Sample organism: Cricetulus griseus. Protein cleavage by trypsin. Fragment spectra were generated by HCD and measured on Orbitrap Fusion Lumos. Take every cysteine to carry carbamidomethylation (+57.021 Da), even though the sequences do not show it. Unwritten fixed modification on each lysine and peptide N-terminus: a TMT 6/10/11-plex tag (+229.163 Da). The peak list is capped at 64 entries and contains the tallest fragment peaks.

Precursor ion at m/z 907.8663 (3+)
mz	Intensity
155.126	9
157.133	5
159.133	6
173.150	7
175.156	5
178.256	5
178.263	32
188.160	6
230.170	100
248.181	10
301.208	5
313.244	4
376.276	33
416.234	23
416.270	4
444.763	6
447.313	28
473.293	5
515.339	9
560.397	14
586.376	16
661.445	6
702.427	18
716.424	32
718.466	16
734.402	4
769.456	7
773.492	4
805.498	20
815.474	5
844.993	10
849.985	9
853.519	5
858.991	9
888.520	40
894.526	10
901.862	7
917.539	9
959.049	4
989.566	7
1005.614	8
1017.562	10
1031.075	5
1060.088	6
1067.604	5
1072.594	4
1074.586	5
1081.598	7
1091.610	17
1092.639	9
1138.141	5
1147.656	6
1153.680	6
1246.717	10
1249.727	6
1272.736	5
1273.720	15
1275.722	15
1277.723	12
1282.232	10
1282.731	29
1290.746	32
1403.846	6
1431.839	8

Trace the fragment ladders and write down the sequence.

With a charge of 3+, the precursor at m/z 907.8663 amounts to 2720.577 Da as a neutral molecule.

Here is the y series, read from the C-terminus and starting from water plus a proton (19.018):
y1 376.276: +357.258 = K(+229.16)
y2 447.313: +71.037 = A
y3 560.397: +113.084 = L/I
y4 661.445: +101.048 = T
y5 718.466: +57.021 = G
y6 805.498: +87.032 = S
y8 1005.614: +200.116 = a gap that fits L/I + S, or T + V (order open)
y9 1092.639: +87.025 = S
y11 1290.746: +198.107 = a gap that fits P + T (order open)
Delta mass, final y ion to intact peptide (MH+): 1430.84 = an unresolved gap

b ions read from the N-terminal end; the starting point is a proton (1.007):
b1 301.208: +300.201 = A with the terminal +229.16
b2 416.234: +115.026 = D
b3 773.492: +357.258 = K(+229.16)
b4 888.520: +115.028 = D
b5 1017.562: +129.042 = E
b6 1074.586: +57.024 = G
b7 1431.839: +357.253 = K(+229.16)

That gives ADKDEGK[198.107 Da]S[200.116 Da]SGTLAK; these steps do not settle the rest. Leu and Ile weigh the same, so both are written L.

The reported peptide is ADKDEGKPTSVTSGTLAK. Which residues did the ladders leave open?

The gap of 198.107 is PT, calculated 198.100.
The gap of 200.116 is VT, calculated 200.116.
The whole peptide comes to 2720.573 Da, against 2720.577 measured.

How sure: secure, 99%
Annotated peaks: 230.170 = whole tag, 301.208 = b1, 376.276 = y1, 416.234 = b2, 444.763 = b4^2, 447.313 = y2, 473.293 = internal-DK, 560.397 = y3, 661.445 = y4, 716.424 = b7^2, 718.466 = y5, 769.456 = y16^3, 773.492 = b3, 805.498 = y6, 815.474 = b9^2, 849.985 = b10-H2O^2, 858.991 = b10^2, 888.520 = b4, 901.862 = prec-H2O^3, 917.539 = y14^2, 959.049 = b12^2, 989.566 = a5, 1005.614 = y8, 1017.562 = b5, 1031.075 = b14^2, 1072.594 = b15-H2O^2, 1074.586 = b6, 1081.598 = b15^2, 1092.639 = y9, 1138.141 = b16^2, 1153.680 = y16^2, 1272.736 = y11-H2O, 1273.720 = y11-NH3, 1290.746 = y11, 1403.846 = a7, 1431.839 = b7